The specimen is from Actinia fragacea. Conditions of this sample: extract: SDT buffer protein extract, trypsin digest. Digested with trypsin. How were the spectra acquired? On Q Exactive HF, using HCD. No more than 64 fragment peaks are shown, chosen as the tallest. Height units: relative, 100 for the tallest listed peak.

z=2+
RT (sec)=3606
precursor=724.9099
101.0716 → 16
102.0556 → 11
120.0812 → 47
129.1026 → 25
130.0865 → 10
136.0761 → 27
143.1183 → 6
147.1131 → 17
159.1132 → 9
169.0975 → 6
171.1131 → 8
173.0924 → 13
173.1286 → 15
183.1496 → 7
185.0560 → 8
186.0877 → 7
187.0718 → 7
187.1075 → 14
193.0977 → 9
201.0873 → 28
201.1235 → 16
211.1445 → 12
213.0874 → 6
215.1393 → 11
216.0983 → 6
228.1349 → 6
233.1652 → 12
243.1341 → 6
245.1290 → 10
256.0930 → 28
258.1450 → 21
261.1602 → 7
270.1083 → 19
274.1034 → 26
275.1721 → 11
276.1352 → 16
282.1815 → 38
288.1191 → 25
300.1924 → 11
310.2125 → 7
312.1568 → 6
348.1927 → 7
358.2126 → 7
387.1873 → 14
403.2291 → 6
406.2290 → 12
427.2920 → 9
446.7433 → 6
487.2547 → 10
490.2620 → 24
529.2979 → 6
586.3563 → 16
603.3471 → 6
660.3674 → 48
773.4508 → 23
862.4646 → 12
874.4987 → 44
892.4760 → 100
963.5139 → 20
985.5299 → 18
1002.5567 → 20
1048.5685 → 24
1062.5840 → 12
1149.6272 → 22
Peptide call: VSLFQTIGLSQQK
Probability correct: 0.99
Modifications: none | Elemental formula: C65H109N17O20 | Monoisotopic mass: 1447.8035 Da | Precursor error: +1.2 ppm | Explained intensity: 42% | From protein: Probable glutamine--tRNA ligase (LOC116306845, A0A6P8J047) | Location: 34-46 | Neutral mass: 1447.805 Da
Ions assigned: 660.3674 = y6, 120.0812 = immonium F, 874.4987 = y8, 282.1815 = b3-18, 129.1026 = y1-18, 490.2620 = y4, 773.4508 = y7, 1149.6272 = y10, 258.1450 = y2-17, 1002.5567 = y9, 985.5299 = y9-17, 147.1131 = y1, 101.0716 = immonium Q, 187.1075 = b2, 300.1924 = b3, 275.1721 = y2, 130.0865 = y1-17, 159.1132 = a2, 348.1927 = int. SLF, 169.0975 = b2-18, 603.3471 = y5, 403.2291 = y3